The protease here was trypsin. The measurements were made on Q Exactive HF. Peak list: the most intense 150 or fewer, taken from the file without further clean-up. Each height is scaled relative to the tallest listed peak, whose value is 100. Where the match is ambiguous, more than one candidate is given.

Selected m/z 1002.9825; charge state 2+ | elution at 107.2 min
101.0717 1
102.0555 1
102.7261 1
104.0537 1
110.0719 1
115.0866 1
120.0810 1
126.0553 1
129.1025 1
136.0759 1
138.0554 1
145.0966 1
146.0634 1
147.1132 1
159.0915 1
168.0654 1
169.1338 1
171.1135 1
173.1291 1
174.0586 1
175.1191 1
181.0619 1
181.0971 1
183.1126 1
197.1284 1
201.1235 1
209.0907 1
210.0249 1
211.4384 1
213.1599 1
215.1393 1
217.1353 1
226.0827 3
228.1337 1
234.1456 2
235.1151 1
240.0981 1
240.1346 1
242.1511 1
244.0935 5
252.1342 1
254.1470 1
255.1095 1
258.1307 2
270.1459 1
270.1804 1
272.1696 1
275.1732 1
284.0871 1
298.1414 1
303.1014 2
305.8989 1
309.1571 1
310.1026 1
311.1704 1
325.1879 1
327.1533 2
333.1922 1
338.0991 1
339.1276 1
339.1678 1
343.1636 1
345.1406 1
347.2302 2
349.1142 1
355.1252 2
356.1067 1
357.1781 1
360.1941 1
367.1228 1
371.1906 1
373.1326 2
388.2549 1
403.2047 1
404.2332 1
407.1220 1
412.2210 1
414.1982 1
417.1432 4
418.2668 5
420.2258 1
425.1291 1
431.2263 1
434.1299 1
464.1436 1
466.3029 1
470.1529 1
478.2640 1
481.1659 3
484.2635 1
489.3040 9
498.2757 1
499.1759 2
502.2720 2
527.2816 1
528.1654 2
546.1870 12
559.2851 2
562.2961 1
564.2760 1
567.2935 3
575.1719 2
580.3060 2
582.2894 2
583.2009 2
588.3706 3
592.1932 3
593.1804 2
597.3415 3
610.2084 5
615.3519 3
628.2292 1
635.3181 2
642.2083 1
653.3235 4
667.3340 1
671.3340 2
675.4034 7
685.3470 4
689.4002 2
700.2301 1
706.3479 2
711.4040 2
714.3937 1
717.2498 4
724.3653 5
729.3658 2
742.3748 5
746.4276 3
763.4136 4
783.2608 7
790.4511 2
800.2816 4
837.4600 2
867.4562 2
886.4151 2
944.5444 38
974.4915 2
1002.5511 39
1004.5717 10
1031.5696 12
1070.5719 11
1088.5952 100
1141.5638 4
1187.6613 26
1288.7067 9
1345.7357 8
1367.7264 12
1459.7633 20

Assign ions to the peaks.
imm. E (102.0555), imm. M (104.0537), y1-18 (129.1025), a1 (146.0634), y1 (147.1132), VA internal (171.1135), TV-28 internal (173.1291), b1 (174.0586), TV-18 internal (183.1126), TV internal (201.1235), EN-18 internal (226.0827), y2 (234.1456), VAA internal (242.1511), EN internal (244.0935), PTA-18 internal (252.1342), PTA internal (270.1459), b2 (303.1014), GSPT internal (343.1636), y3 (347.2302), ENE-18 internal (355.1252), SPTA internal (357.1781), ENE internal (373.1326), b3 (417.1432), y4 (418.2668), y5 (489.3040), PTASVA internal (527.2816), b4 (546.1870), y6 (588.3706), y7 (675.4034), b6-17 (700.2301), b6 (717.2498), b7-18 (800.2816), y10 (944.5444), y11 (1031.5696), y12-18 (1070.5719), y12 (1088.5952), y13 (1187.6613), y14 (1288.7067), y15 (1345.7357), y16 (1459.7633)

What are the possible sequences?
(ac)-MENENGTVGSPTASVAALSK
ID confidence: very strong

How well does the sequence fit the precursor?
The theoretical m/z is 1002.9808, which gives an error of +1.7 ppm.

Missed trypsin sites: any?
Missed sites: 0.

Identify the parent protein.
RNA recognition motif domain-containing protein (BN1205_015220, B9PGV5, Toxoplasma gondii), residues 1 to 20.

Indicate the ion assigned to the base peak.
The signal at m/z 1088.5952 is annotated y12: the last 12 residues (GSPTASVAALSK), charge 1+.